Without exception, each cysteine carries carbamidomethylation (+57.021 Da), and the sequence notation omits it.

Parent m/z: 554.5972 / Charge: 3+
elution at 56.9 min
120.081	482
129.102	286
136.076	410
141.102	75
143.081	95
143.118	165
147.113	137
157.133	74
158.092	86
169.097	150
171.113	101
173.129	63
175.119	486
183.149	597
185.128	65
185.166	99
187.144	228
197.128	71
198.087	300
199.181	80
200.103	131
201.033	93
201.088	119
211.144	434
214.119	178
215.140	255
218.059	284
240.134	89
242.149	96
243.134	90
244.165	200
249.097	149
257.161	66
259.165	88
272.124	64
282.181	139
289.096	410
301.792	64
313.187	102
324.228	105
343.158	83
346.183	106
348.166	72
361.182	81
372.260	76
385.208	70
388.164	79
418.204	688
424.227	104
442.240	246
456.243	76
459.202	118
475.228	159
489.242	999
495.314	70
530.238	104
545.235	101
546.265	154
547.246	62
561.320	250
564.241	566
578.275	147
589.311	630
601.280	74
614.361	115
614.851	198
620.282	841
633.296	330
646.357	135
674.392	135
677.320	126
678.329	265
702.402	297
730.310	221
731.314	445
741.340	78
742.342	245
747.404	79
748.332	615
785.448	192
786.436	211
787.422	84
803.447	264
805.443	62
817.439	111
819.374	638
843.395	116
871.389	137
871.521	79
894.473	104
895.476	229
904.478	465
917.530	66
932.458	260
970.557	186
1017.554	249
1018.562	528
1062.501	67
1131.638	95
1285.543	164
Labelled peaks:
175.119 y1 +R
361.182 y3 +AD
418.204 y4 +G
489.242 y5 +A
620.282 y6 +M
748.332 y7 +Q
819.374 y8 +A
932.458 y9 +L
218.059 b2 +GC
289.096 b3 +A
388.164 b4 +V
459.202 b5 +A
530.238 b6 +A
601.280 b7 +A
730.310 b8 +E
843.395 b9 +L
158.092 y1-NH3
731.314 y7-NH3
678.329 y14-H2O(2+)
200.103 int(AGA)
214.119 int(AAA)
242.149 int(AVA)
272.124 int(AAE)
313.187 int(LAQ)
343.158 int(AAAE)
385.208 int(AAEL)
Hits:
#1 GCAVAAAELAQMAGADR [0.99]
PTMs: only the fixed ones; Formula: C66H112N22O24S2; Precursor error: +2.2 ppm; Explained intensity: 36%; Cleavages seen: 14 of 16; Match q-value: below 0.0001; Measured neutral mass: 1660.770 Da; Residues whose order the peaks leave open: G1-C2, A15-D16
Probably mixed in: RPSTFLTLAPIISSTEQKPK, 4+, precursor 554.32. Ions: y1 147.113, y2 244.165, y3 372.260, b4 442.240, b5 589.311, y7 817.439, y9 1017.554

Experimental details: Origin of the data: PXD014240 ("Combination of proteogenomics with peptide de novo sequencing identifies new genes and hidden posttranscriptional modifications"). The sample comes from Sordaria macrospora. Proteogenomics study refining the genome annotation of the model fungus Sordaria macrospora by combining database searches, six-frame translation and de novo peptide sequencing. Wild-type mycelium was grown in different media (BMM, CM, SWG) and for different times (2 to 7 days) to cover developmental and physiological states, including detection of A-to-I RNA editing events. Proteolytic enzyme: trypsin.